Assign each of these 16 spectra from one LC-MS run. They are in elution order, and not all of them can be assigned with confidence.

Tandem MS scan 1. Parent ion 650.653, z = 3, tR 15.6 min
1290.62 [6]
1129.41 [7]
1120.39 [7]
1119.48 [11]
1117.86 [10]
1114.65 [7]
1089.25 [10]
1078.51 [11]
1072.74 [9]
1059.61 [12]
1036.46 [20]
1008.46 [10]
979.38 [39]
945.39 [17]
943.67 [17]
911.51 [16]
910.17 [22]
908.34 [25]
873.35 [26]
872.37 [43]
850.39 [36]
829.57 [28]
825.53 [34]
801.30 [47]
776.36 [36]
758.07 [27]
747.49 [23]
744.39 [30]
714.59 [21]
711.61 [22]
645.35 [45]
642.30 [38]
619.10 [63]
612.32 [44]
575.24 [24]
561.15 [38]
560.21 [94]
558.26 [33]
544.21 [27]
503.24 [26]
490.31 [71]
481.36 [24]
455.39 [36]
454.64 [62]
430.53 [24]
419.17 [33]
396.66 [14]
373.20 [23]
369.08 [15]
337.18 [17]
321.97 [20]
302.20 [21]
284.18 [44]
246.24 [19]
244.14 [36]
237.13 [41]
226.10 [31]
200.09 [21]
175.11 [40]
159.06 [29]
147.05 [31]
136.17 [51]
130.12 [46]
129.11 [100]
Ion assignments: y1 +K 147.05, y2 +P 244.14, y3 +Q(deam) 373.20, y5 +NG 544.21, y7 +TV 744.39, y8 +G 801.30, y9 +A 872.37, b3 +HAQ 337.18, b8++ 419.17, b9 +A 908.34, b9++ 454.64, b10 +A 979.38, b10++ 490.31, b11 +V 1078.51, b12++ +A 575.24, y1-H2O 129.11, y2-H2O 226.10, b10-H2O++ 481.36, b14-NH3 1290.62, b6 or y13-H2O++ 612.32, y9 isotope 873.35
Top hit: HAQMSGPQAAVAGTVNGQ(deam)PK (prob. 0.80); HAQMSGPQAAVAGTVN(deam)GQPK (prob. 0.20)
The peaks do not settle the modification site.
Observed mass: 1948.937 Da

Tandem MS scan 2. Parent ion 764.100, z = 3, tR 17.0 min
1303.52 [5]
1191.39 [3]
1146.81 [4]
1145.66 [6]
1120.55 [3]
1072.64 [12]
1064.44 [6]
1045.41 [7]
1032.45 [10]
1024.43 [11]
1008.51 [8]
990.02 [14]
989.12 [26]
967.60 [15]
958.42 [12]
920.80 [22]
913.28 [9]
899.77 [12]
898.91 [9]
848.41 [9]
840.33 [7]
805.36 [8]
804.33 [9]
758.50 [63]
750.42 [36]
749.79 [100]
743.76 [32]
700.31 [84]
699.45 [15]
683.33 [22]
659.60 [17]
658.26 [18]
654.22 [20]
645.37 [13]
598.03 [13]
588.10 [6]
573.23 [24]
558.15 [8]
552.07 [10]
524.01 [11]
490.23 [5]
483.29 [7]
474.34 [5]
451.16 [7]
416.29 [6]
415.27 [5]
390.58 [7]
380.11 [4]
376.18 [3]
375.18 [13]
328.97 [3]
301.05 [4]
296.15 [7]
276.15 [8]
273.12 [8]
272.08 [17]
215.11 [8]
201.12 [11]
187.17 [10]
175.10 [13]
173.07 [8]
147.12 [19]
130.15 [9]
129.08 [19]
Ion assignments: y1 +K 147.12, y2 +E 276.15, y3 +V 375.18, y4 +D 490.23, y7 +KGE 804.33, y9 +GK(carb) 1032.45, y17++ 920.80, y18++ +H 989.12, b2 +VT 201.12, b4 +IH 451.16, b10++ 524.01, b14++ 743.76, b20++ 1072.64, y1-H2O 129.08, b3-H2O 296.15, a2 173.07, a8 848.41, b5 or b16-H2O+++ 552.07, y10++ or b11++ 573.23, y6-H2O or b13++ 658.26, b18++ or y8-NH3 958.42, p-H2O+++ 758.50, y3 isotope 376.18
Top hit: VTIHTARPGIVIGK(carb)KGEDVEK (prob. 0.85)
Backbone bonds with an ion: 10 of 20
Observed mass: 2289.278 Da
Order taken from the database: V1-T2, T5-I10, V11-I12, G13-K14, K15-E17

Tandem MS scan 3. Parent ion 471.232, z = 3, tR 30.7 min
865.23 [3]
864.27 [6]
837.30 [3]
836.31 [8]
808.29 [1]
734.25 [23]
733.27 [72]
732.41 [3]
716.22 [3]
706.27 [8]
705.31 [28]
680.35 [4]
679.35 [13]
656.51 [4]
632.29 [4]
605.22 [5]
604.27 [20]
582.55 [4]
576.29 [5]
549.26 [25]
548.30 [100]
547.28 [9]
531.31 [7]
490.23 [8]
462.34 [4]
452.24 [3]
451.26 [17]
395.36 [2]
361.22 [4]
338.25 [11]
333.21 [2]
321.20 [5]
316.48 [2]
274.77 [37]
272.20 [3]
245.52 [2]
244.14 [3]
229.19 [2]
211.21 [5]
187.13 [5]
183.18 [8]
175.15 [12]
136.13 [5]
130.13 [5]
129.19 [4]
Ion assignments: y1 +R 175.15, y2 +Y 338.25, y3 +L 451.26, y4 +P 548.30, y5 +M 679.35, y6 +Q(deam) 808.29, b3 +RGF 361.22, b4 +E 490.23, b5 +G 547.28, b6 +G 604.27, b7 +Q(deam) 733.27, b8 +M 864.27, y2-NH3 321.20, y4-NH3 531.31, a1 129.19, a3 333.21, a7 705.31, immonium Y 136.13, y3 isotope 452.24, y4 isotope 549.26, b6 isotope 605.22, y5 isotope 680.35, b7 isotope 734.25, b8 isotope 865.23
Top hit: RGFEGGQ(deam)MPLYR (prob. 0.99)
Backbone bonds with an ion: 9 of 11
Observed mass: 1410.674 Da
Order taken from the database: R1-F3

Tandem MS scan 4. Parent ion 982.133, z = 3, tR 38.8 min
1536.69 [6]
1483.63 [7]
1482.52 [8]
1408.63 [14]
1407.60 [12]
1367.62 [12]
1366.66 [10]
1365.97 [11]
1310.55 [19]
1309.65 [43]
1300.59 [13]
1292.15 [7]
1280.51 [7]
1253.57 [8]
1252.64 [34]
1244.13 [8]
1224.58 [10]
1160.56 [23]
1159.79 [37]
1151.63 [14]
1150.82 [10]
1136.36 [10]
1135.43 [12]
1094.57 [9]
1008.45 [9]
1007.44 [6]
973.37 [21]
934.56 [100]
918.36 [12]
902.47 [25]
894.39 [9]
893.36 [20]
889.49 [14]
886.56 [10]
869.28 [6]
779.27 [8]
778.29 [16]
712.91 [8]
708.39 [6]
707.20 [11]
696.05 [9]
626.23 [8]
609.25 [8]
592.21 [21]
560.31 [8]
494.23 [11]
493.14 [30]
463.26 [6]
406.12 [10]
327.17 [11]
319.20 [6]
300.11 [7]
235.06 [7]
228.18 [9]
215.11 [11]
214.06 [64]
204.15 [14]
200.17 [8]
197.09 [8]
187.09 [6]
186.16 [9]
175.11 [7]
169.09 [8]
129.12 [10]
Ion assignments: y2 +GK 204.15, y3 +D 319.20, y4 +S 406.12, y5 +S 493.14, y6 +V 592.21, y7 +D 707.20, y8 +A 778.29, y9 +D 893.36, y11 +NQ 1135.43, y14 +GSQ 1407.60, y15 +E 1536.69, y21++ 1159.79, y24++ +GGA 1252.64, y25++ +N 1309.65, y26++ +I 1365.97, b2 +VN 214.06, b3 +I 327.17, b7 626.23, b10 +PQ(deam)R 1008.45, b13 +ITW 1408.63, y1-H2O 129.12, y25-H2O++ 1300.59, b2-NH3 197.09, b7-NH3 609.25, a2 or y2-H2O 186.16, y5 isotope 494.23, y7 isotope 708.39, y8 isotope 779.27, y9 isotope 894.39, y11 isotope 1136.36
Top hit: VNINGGAPQ(deam)RITWEGSQNQDADVSSDGK (prob. 0.25); VNINGGAPQRITWEGSQ(deam)NQDADVSSDGK (prob. 0.15); VNINGGAPQRITWEGSQNQDADVSSDGK picked at isotope +1 (prob. 0.15); VNINGGAPQRITWEGSQN(deam)QDADVSSDGK (prob. 0.10)
Observed mass: 2943.377 Da

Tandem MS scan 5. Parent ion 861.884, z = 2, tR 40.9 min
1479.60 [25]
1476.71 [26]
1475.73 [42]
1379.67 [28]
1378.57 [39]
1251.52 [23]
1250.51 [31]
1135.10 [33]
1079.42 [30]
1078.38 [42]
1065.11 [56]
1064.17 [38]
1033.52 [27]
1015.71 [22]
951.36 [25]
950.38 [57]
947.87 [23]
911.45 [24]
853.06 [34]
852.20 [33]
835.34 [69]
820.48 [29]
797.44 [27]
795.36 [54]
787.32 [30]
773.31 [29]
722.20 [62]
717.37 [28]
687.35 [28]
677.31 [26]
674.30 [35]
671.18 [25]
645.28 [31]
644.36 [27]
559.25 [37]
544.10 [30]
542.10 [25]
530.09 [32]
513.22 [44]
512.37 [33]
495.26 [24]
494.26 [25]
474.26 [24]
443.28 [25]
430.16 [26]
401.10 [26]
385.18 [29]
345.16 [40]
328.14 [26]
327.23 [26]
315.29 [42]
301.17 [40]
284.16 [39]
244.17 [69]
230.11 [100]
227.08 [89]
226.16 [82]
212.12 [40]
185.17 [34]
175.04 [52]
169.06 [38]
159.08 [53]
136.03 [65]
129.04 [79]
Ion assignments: y2 +QP 244.17, y3 +T 345.16, y6 +GN(deam)Q 645.28, y7 +Q 773.31, b2 +WK 315.29, b3 +D 430.16, b4 +E 559.25, b5 +Y 722.20, b6 +L 835.34, b7 +D 950.38, b8 +Q 1078.38, b10 +GN(deam) 1250.51, b11 +Q 1378.57, b12 +T 1479.60, y2-H2O 226.16, y3-H2O 327.23, b4-NH3 542.10, p-H2O++ 853.06, immonium Y 136.03, b7 isotope 951.36, b8 isotope 1079.42, b10 isotope 1251.52, b11 isotope 1379.67
Top hit: WKDEYLDQGN(deam)QTQP (prob. 0.50); WKDEYLDQ(deam)GNQTQP (prob. 0.25); WKDEYLDQGNQ(deam)TQP (prob. 0.20)
The peaks do not settle the modification site.
Observed mass: 1721.753 Da

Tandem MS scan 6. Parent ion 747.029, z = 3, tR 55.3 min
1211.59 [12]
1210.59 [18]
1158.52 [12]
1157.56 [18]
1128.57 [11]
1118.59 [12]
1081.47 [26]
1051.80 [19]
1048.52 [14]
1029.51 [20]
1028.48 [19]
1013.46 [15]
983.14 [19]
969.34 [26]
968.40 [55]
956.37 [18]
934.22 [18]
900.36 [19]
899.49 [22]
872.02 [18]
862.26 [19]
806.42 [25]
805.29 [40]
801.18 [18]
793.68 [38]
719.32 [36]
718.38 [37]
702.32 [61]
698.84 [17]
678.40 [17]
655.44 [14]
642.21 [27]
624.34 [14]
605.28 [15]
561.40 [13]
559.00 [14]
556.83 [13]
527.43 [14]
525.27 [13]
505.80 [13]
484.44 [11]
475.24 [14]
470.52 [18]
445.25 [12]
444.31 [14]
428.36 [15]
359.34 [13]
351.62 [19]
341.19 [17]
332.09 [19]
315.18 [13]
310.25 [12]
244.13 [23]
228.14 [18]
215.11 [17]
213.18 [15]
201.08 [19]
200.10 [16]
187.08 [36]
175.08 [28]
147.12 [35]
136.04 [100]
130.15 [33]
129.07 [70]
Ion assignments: y1 +K 147.12, y2 +Y 310.25, y5 +ENA 624.34, y7 +FK 899.49, y8 +E 1028.48, y9 +E 1157.56, b6 642.21, b7 +Y 805.29, b8 +Y 968.40, b9 +L 1081.47, b10 +E 1210.59, y1-H2O 129.07, immonium Y 136.04, b7 isotope 806.42, b8 isotope 969.34, y9 isotope 1158.52, b10 isotope 1211.59
Top hit: AIDRADYYLEEFKENAYK picked at isotope +1 (prob. 0.98)
Backbone bonds with an ion: 9 of 17
Observed mass: 2238.065 Da (M+1 peak)
Order taken from the database: A1-D6, F12-K13, E14-A16

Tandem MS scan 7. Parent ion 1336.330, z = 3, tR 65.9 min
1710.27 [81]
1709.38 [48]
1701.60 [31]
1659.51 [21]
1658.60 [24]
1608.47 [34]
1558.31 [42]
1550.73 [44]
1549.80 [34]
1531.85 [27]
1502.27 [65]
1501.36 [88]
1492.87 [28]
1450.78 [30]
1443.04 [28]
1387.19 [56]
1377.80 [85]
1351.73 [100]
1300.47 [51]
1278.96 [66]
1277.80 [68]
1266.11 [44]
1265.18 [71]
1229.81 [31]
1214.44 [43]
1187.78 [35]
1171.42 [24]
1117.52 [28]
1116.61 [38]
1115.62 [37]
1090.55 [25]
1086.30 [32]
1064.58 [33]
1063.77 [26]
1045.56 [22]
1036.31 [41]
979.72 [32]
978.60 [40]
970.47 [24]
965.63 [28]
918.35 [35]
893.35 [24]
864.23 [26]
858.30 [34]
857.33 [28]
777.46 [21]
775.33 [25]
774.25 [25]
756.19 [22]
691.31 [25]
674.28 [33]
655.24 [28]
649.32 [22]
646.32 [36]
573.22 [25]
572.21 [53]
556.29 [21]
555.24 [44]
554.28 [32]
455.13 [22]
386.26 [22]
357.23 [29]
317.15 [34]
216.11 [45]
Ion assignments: y5 649.32, y6 +Q 777.46, y9 +HN(deam)S 1116.61, y10 +L 1229.81, y18++ 1036.31, y22++ 1214.44, y23++ +T 1265.18, y27++ 1450.78, y28++ +T 1501.36, y30++ +TI 1608.47, y31++ +T 1658.60, y32++ +T 1709.38, b2 +TN 216.11, b3 +T 317.15, b7 691.31, b9 +TT 893.35, b4-H2O 386.26, b8-H2O 774.25, b8-NH3 775.33, b11-NH3 1090.55, y15++ or y7 864.23, y11 or y24++ 1300.47, y9 isotope 1117.52
Top hit: TNTSSVTTTITQATATANTANTENSPQALHN(deam)SQFLLTR (prob. 0.30); TNTSSVTTTITQATATANTANTEN(deam)SPQALHNSQFLLTR (prob. 0.20); TNTSSVTTTITQATATANTAN(deam)TENSPQALHNSQFLLTR (prob. 0.15); TNTSSVTTTITQATATANTANTENSPQ(deam)ALHNSQFLLTR (prob. 0.15)
The peaks do not settle the modification site.
Observed mass: 4005.968 Da

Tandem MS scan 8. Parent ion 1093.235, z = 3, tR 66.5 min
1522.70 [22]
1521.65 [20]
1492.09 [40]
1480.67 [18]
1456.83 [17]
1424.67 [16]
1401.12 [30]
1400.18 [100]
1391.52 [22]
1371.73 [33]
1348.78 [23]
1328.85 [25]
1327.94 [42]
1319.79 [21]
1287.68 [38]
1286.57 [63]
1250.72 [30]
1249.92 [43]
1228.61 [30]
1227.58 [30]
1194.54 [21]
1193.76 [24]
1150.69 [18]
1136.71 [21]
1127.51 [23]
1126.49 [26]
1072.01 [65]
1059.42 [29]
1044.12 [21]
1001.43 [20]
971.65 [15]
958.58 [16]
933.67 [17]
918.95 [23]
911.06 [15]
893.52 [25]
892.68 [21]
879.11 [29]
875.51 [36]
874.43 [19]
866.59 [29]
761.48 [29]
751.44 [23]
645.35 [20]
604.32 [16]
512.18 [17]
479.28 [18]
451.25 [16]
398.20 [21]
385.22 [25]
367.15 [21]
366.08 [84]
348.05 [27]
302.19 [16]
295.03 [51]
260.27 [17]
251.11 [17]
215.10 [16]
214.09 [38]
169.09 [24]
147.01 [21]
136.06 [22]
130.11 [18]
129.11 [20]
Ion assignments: y1 +K 147.01, y2 +I 260.27, y6 645.35, y9 +VVD 958.58, y19++ 1044.12, y22++ +IDA 1193.76, y23++ +I 1249.92, y25++ +GV 1327.94, y26++ +S 1371.73, y27++ +G 1400.18, y28++ +L 1456.83, y28+++ 971.65, y29++ +A 1492.09, b2 +FM(ox) 295.03, b3 +A 366.08, b4 +L 479.28, y1-H2O 129.11, b3-H2O 348.05, b9-H2O 874.43, a4 451.25, immonium Y 136.06, b3 isotope 367.15
Top hit: FM(ox)ALGSGVIIDADKGYVVTN(deam)NHVVDNATVIK (prob. 0.15); FM(ox)ALGSGVIIDADKGYVVTNN(deam)HVVDNATVIK (prob. 0.15); FM(ox)ALGSGVIIDADKGYVVTNNHVVDNATVIK picked at isotope +1 (prob. 0.10)
Observed mass: 3276.683 Da

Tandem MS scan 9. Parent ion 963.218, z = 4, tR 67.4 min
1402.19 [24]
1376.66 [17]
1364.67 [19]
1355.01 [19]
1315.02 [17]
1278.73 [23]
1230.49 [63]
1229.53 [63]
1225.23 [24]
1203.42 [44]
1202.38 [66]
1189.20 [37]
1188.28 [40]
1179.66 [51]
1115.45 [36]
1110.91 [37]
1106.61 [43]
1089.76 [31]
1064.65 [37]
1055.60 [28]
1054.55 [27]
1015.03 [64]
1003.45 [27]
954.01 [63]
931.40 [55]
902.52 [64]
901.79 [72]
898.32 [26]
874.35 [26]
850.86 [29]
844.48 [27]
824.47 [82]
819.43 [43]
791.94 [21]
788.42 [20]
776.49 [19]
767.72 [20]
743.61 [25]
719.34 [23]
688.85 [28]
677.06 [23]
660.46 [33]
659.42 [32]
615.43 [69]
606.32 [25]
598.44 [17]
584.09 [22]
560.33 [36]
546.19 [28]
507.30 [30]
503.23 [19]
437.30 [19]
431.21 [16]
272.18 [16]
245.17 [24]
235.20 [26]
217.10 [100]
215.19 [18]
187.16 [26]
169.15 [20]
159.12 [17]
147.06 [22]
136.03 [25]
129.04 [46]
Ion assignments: y1 +K 147.06, y4 +ENL 503.23, y7 +YHA 874.35, y8 +E 1003.45, y10 +PE 1229.53, y10++ 615.43, y11 +F 1376.66, y11++ 688.85, y23+++ 902.52, y32+++ 1202.38, b2 +MI 245.17, b5 +PGF 546.19, y1-H2O 129.04, a2 217.10, immonium Y 136.03
Top hit: MIPGFEDGIKGHKAGEEFTIDVTFPEEYHAENLK picked at isotope +1 (prob. 0.90)
Backbone bonds with an ion: 9 of 33
Observed mass: 3848.843 Da (M+1 peak)
Order taken from the database: M1-I2, P3-F5, E6-G11, H12-T23, P25-E26, Y28-A30, E31-L33

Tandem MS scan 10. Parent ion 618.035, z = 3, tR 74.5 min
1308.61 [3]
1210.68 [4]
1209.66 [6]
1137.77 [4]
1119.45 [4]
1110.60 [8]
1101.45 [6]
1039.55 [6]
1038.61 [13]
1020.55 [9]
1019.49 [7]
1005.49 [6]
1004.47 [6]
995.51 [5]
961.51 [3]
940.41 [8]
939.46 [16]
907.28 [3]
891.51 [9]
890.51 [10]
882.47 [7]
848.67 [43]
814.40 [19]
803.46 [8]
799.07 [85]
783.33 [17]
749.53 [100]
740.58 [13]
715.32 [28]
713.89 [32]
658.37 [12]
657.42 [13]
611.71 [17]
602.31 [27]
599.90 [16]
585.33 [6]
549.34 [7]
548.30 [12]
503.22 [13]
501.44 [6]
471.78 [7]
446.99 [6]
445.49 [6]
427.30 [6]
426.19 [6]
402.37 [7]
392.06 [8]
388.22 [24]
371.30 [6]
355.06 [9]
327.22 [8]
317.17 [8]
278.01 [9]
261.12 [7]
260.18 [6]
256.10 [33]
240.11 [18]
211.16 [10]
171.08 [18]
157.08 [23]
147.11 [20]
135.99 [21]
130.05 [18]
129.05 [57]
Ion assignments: none
Top hit: no confident match
Observed mass: 1851.083 Da

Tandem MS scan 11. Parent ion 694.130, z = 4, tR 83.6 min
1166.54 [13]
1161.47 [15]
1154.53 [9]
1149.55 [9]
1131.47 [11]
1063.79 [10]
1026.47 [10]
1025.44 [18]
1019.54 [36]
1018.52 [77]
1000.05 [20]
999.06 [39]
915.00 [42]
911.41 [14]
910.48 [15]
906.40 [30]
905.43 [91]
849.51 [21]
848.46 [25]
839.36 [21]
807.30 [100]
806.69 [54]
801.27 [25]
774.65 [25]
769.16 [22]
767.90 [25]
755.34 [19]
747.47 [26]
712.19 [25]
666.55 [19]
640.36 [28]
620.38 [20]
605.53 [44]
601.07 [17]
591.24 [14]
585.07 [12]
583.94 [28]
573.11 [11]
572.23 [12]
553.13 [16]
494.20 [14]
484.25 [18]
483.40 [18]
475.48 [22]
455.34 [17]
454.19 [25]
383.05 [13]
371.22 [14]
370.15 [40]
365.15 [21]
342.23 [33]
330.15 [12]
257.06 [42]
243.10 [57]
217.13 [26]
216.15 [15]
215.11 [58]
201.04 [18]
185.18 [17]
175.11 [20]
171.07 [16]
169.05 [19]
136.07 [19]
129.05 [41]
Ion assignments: y1 +R 175.11, y3 +HA 383.05, y4 +A 454.19, y5 +V 553.13, y8 +ANT 839.36, y9 +A 910.48, y10 +N(deam) 1025.44, y11 +E 1154.53, y14+++ +PAT 475.48, y22++ 1161.47, y22+++ 774.65, b2 +EL 243.10, y3-H2O 365.15, a2 215.11, y10 isotope 1026.47
Top hit: ELLPPVALLEKFPATEN(deam)AANTVAHAR (prob. 0.75); ELLPPVALLEKFPATENAAN(deam)TVAHAR (prob. 0.10); ELLPPVALLEKFPATENAANTVAHAR picked at isotope +1 (prob. 0.05)
Observed mass: 2772.491 Da

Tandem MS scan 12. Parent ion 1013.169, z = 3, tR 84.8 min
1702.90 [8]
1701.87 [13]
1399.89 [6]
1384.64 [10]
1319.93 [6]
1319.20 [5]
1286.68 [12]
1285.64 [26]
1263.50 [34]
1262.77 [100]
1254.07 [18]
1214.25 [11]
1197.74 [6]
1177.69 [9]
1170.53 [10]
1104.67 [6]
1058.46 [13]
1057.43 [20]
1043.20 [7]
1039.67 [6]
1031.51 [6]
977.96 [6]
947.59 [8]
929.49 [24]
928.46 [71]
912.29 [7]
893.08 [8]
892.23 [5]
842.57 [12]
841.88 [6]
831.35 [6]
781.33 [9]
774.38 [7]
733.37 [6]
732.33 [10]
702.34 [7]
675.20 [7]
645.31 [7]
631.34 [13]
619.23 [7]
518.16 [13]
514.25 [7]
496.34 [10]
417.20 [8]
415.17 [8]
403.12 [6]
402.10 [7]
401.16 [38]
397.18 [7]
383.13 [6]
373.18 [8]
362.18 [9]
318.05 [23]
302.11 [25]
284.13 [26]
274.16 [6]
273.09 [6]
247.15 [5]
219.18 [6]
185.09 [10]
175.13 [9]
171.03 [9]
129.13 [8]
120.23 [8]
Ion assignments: y3 +NGK 318.05, y5 +AE 518.16, y6 +I 631.34, y7 +A 702.34, y22++ 1214.25, y23++ +P 1262.77, y24++ +I 1319.20, b3 +TTV 302.11, b4 +V 401.16, b5 +I 514.25, y1-H2O 129.13, b2-H2O 185.09, b3-H2O 284.13, b4-H2O 383.13, b5-H2O 496.34, a2 175.13, a4 373.18, y23-NH3++ or y23-H2O++ 1254.07, b4 isotope 402.10
Top hit: TTVVIPPQN(deam)DIDLHANDMNFVAIAENGK (prob. 0.30); TTVVIPPQNDIDLHANDMN(deam)FVAIAENGK (prob. 0.25); TTVVIPPQNDIDLHAN(deam)DMNFVAIAENGK (prob. 0.20); TTVVIPPQ(deam)NDIDLHANDMNFVAIAENGK (prob. 0.15)
The peaks do not settle the modification site.
Observed mass: 3036.485 Da

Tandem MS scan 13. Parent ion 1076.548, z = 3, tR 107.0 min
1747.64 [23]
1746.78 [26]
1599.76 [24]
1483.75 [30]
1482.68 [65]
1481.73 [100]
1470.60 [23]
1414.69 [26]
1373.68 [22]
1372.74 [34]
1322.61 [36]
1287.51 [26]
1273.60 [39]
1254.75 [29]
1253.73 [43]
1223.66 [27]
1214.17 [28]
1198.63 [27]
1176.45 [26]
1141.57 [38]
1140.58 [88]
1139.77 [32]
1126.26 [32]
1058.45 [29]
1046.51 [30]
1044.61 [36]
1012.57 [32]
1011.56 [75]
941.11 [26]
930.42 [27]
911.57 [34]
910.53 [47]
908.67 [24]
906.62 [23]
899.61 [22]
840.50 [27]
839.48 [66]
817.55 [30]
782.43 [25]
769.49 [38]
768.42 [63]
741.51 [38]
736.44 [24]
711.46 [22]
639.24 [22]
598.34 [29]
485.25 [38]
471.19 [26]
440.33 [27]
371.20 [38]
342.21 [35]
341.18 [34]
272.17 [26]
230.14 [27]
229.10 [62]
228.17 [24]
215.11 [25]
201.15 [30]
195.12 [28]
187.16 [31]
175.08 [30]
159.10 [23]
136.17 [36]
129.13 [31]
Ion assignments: y1 +R 175.08, y3 +PV 371.20, y4 +N 485.25, y5 +L 598.34, y6 +L 711.46, y7 +G 768.42, y8 +A 839.48, y9 +A 910.53, y10 +T 1011.56, y11 +E 1140.58, y12 +I 1253.73, y14 +PM 1481.73, y14++ 741.51, b8 1046.51, b15 1746.78, b18++ +PMI 1044.61, b14++ or y16-H2O++ 817.55, immonium Y 136.17, y7 isotope 769.49, y8 isotope 840.50, y9 isotope 911.57, y10 isotope 1012.57, y11 isotope 1141.57, y12 isotope 1254.75, y14 isotope 1482.68, b15 isotope 1747.64
Top hit: YPHLPYQFQASEN(deam)GLPMIETAAGLLNPVR (prob. 0.85); YPHLPYQFQ(deam)ASENGLPMIETAAGLLNPVR (prob. 0.05); YPHLPYQFQASENGLPMIETAAGLLNPVR picked at isotope +1 (prob. 0.05)
Backbone bonds with an ion: 13 of 28
Observed mass: 3226.622 Da
Order taken from the database: Y1-F8, Q9-L15, P16-M17, P27-V28

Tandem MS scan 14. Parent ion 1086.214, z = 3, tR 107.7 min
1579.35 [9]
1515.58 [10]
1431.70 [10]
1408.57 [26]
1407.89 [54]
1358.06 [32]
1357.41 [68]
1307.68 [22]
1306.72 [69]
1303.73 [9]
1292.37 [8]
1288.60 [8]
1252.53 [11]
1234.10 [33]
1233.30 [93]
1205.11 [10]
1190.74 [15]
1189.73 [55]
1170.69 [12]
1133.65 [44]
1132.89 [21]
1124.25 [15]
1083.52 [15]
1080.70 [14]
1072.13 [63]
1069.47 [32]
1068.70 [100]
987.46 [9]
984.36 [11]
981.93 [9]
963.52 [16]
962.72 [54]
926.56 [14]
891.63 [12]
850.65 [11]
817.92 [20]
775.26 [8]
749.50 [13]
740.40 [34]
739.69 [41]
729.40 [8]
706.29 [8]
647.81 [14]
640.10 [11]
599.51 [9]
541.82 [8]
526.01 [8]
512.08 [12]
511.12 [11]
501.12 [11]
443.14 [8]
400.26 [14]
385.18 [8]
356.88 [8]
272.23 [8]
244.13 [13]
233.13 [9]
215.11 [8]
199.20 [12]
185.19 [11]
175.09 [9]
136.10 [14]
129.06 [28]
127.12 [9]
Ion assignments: y1 +R 175.09, y8++ 541.82, y9++ +D 599.51, y10++ +P 647.81, y14++ 817.92, y15++ +F 891.63, y17++ +AA 962.72, y19++ +PD 1068.70, y20++ +E 1132.89, y21++ +L 1189.73, y22++ +S 1233.30, y23++ +F 1306.72, y24++ +T 1357.41, y25++ +T 1407.89, y28++ +GDK(carb) 1579.35, b3 +VGD 272.23, b4 +K(carb) 443.14, b19++ 981.93, y3-H2O 400.26, y20-H2O++ 1124.25, b7-NH3 775.26, b14-H2O++ 729.40, a2 129.06, a3 244.13, immonium Y 136.10
Top hit: VGDK(carb)TTFSLEPDAAFGVPSPDLIQYFSRR (prob. 0.90)
Backbone bonds with an ion: 16 of 28
Observed mass: 3255.620 Da
Order taken from the database: G2-D3, P11-D12, G16-S19, L22-R28

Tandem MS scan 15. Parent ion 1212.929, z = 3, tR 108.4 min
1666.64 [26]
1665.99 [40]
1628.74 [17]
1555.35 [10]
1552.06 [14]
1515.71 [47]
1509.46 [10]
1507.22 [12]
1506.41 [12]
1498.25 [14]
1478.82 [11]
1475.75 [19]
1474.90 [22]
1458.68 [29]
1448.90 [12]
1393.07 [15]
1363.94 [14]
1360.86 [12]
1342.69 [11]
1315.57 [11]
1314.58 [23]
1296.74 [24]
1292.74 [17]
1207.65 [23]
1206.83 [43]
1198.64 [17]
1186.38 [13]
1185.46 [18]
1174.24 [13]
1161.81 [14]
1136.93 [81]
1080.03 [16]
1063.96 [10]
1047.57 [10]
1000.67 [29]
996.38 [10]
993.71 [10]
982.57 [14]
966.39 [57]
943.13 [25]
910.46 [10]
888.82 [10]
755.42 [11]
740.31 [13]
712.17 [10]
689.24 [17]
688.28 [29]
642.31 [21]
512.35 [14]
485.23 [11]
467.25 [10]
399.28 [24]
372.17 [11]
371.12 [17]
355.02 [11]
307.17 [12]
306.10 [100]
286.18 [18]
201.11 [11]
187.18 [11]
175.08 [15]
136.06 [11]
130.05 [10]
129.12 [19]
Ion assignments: y1 +R 175.08, y2 +M 306.10, y6 688.28, y16++ 943.13, y17++ +D 1000.67, y23++ 1314.58, y24++ +V 1363.94, y25++ +G 1393.07, y26+++ +L 966.39, y31+++ 1136.93, b3 +IDG 286.18, b4 +I 399.28, b5 +L 512.35, b7 +LD 740.31, b9 +LG 910.46, b29++ 1552.06, b31++ +LD 1665.99, a2 201.11, p-H2O+++ 1206.83
Top hit: IDGILLDLGVSSPQ(deam)LDDAERGFSFMRDGPLDMR (prob. 0.20); IDGILLDLGVSSPQLDDAERGFSFMRDGPLDMR picked at isotope +1 (prob. 0.10)
Observed mass: 3635.765 Da

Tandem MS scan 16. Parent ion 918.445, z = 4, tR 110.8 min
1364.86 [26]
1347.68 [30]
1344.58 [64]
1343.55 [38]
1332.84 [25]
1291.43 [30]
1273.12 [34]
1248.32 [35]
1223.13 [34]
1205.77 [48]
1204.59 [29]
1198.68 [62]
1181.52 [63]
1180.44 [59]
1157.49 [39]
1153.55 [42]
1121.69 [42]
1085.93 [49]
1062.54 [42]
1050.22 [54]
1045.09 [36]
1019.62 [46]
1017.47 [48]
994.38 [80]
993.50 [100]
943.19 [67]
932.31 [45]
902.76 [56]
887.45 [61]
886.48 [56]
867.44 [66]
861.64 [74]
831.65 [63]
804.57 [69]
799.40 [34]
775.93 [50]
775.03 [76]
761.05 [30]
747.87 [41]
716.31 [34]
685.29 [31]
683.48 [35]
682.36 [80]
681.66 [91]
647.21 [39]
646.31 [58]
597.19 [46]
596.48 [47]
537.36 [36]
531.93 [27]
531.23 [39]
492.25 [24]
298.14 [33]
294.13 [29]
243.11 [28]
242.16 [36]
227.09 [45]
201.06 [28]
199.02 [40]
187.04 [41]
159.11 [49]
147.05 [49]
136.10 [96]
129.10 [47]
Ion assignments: y2 +GA 147.05, y6 537.36, y10 1019.62, y13 +TGA 1248.32, y14 +V 1347.68, y23++ 1153.55, y27++ 1332.84, b10++ 531.23, b12 +MV 1291.43, b12++ 646.31, b14++ +AW 775.03, b15++ +L 831.65, a1 or y2-H2O 129.10, y3 or b2 294.13, immonium W 159.11
Top hit: RHGQPEEVAGMVAWLAGPEASFVTGAMHTIDGAFGA picked at isotope +3 (prob. 0.90)
Backbone bonds with an ion: 11 of 35
Observed mass: 3669.751 Da (M+3 peak)
Order taken from the database: R1-A9, M11-V12, A16-F22, T24-A26, M27-I30, D31-F34, G35-A36

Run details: The proteins were cleaved with trypsin. Fragmentation: HCD; instrument: Orbitrap Fusion. Low-resolution MS/MS; allow 0.5 m/z on fragment masses.